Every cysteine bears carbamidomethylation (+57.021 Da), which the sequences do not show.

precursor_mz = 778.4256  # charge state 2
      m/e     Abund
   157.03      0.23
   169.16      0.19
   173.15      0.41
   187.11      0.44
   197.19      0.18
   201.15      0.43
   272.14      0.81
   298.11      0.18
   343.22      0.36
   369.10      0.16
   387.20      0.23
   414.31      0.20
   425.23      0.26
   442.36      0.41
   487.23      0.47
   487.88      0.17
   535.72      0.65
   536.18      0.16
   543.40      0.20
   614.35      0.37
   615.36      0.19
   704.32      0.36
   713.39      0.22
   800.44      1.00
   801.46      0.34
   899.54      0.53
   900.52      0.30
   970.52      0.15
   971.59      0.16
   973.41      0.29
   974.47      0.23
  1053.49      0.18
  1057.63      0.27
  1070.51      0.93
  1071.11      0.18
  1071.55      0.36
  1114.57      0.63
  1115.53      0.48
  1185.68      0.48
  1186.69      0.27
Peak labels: y4 = 442.36; y5 +T = 543.40; y6 +A = 614.35; y7 +V = 713.39; y8 +S = 800.44; y9 +V = 899.54; y10 +A = 970.52; y11 +S = 1057.63; y13 +AG = 1185.68; b2 +VG = 157.03; b3 +D = 272.14; a4 = 343.22; a5 = 414.31; y4-NH3 or b5-NH3 = 425.23; y12 or b13 = 1114.57; y6 13C = 615.36; y8 13C = 801.46; y9 13C = 900.52; y13 13C = 1186.69
Interpretation: VGDVAGSAVSVATPVAR, probability 0.99
Modified residues: none
Molecular formula: C66H114N20O23
Error: +0.0 ppm
Backbone bonds with an ion: 11 of 16
Specificity: one end was not made by the enzyme
Stretches of unproven order: V1-G2, A5-G6, P14-R17

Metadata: The material is from Chlamydomonas reinhardtii. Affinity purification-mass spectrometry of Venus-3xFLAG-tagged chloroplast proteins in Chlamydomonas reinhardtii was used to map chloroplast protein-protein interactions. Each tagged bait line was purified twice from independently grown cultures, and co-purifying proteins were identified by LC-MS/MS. Recorded for this sample: material: cells; genotype: expressing Venus-3xFLAG-tagged chloroplast protein; treatment: anti-FLAG affinity purification; medium: TP medium, air bubbling, 150 umol photons m-2 s-1 light; extract: FLAG pull-down eluate, in-gel tryptic digest. Digestion of the proteins employed trypsin. The spectra were recorded on Orbitrap Fusion Lumos. The fragment scans are low resolution (about ±0.5 m/z).